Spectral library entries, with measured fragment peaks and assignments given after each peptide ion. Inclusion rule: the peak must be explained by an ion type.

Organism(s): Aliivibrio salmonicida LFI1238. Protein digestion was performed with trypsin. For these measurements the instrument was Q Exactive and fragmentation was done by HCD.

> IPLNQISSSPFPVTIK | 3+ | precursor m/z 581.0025
1) 120.081 275 "imm(F)"
2) 129.102 305 "y1-H2O"
3) 130.086 89 "y1-NH3"
4) 147.113 187 "y1"
5) 169.134 130 "int. PV-CO"
6) 183.149 129 "a2"
7) 187.144 149 "int. TI-CO"
8) 197.129 177 "int. PV"
9) 201.123 51 "int. IS"
10) 211.144 120 "b2"
11) 215.139 57 "int. TI"
12) 217.134 433 "int. PF-CO"
13) 243.109 108 "int. NQ"
14) 245.128 217 "int. PF"
15) 260.197 80 "y2"
16) 279.187 81 "y5^2+"
17) 280.166 222 "int. PVT-H2O"
18) 298.176 252 "int. PVT"
19) 325.187 131 "int. PLN"
20) 356.193 87 "int. LNQ"
21) 361.244 233 "y3"
22) 401.247 205 "y7^2+"
23) 411.260 73 "int. PVTI"
24) 438.271 69 "b4"
25) 441.251 59 "int. PFPV"
26) 453.246 257 "int. PLNQ"
27) 538.336 78 "a5"
28) 542.296 48 "int. PFPVT"
29) 549.303 74 "b5-NH3"
30) 557.366 999 "y5"
31) 566.330 628 "b5"
32) 653.363 57 "int. PLNQIS"
33) 679.413 145 "b6"
34) 704.434 180 "y6"
35) 748.434 71 "b7-H2O"
36) 801.487 440 "y7"
37) 835.467 84 "b8-H2O"
38) 922.501 82 "b9-H2O"
39) 975.550 57 "y9"
40) 1062.584 52 "y10"
Confidence: 99%